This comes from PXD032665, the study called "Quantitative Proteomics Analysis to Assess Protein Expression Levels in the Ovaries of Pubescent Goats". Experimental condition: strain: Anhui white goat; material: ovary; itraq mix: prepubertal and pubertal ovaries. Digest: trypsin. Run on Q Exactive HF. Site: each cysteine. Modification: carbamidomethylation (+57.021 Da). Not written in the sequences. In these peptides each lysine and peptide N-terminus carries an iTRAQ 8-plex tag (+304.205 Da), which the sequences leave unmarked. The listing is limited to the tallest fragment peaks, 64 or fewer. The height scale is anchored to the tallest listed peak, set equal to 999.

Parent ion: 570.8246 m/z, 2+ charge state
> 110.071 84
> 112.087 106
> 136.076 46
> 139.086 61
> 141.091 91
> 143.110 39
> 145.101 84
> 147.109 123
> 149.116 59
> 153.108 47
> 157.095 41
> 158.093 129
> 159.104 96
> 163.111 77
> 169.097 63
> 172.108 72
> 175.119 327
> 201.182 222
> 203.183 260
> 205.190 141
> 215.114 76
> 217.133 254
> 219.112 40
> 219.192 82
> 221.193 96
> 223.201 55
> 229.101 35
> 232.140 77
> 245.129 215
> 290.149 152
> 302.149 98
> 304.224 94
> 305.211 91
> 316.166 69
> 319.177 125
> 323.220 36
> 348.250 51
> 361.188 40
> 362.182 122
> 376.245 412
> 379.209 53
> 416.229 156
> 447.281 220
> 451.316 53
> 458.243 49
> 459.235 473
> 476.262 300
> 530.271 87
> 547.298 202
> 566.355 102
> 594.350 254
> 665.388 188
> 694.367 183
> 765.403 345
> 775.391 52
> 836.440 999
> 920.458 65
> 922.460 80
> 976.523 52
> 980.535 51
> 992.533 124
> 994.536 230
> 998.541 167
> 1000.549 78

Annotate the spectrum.
175.119,y1
232.140,y2
379.209,y3
476.262,y4
547.298,y5
694.367,y6
765.403,y7
376.245,b1
594.350,b3
665.388,b4
158.093,y1-NH3
215.114,y2-NH3
362.182,y3-NH3
459.235,y4-NH3
530.271,y5-NH3
566.355,a3
169.097,internal AP
217.133,internal PF-CO
219.112,internal AF
245.129,internal PF
290.149,internal AFA
302.149,internal PFG
316.166,internal FAP
112.087,imm(R-NH3)
305.211,tag ion

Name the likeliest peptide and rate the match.
1. AAFAPFGR 0.99

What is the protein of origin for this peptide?
Cytotoxic granule associated RNA binding protein TIA1 (TIA1, A0A452FE09), residues 118 to 125 (shared; other genes: 2).

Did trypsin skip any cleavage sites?
None were missed.